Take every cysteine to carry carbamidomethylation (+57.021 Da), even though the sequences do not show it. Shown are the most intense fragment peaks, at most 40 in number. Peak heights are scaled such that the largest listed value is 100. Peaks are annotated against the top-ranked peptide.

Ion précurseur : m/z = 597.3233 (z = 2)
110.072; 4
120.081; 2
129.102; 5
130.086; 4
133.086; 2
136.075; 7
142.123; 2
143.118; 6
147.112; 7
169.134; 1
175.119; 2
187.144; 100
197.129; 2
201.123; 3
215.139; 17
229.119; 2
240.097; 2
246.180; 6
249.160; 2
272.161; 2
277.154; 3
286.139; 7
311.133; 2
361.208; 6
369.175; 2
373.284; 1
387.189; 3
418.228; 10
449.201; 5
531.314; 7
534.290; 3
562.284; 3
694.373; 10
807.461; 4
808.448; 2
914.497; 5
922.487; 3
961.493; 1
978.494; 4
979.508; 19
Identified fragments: 147.112 -> y1 +K, 246.180 -> y2 +V, 361.208 -> y3 +N(+0.98), 418.228 -> y4 +G, 531.314 -> y5 +L, 694.373 -> y6 +Y, 807.461 -> y7 +I, 922.487 -> y8 +D, 979.508 -> y9 +G, 215.139 -> b2 +TL, 272.161 -> b3 +G, 387.189 -> b4 +D, 129.102 -> y1-H2O, 130.086 -> y1-NH3, 961.493 -> y9-H2O, 197.129 -> b2-H2O, 369.175 -> b4-H2O, 187.144 -> a2, 201.123 -> DI-CO internal, 229.119 -> DI internal, 249.160 -> IY-CO internal, 277.154 -> IY internal, 286.139 -> LGD internal, 449.201 -> GDIY internal, 136.075 -> Imm-Y
Top candidate: TLGDIYLGN(+0.98)VK
Confidence: 0.99
Formula: C54H88N12O18; Intensity explained: 85%; Residues the ladder does not order: T1-L2

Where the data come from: Protein cleavage by trypsin. MS/MS on Q Exactive, fragmentation by HCD.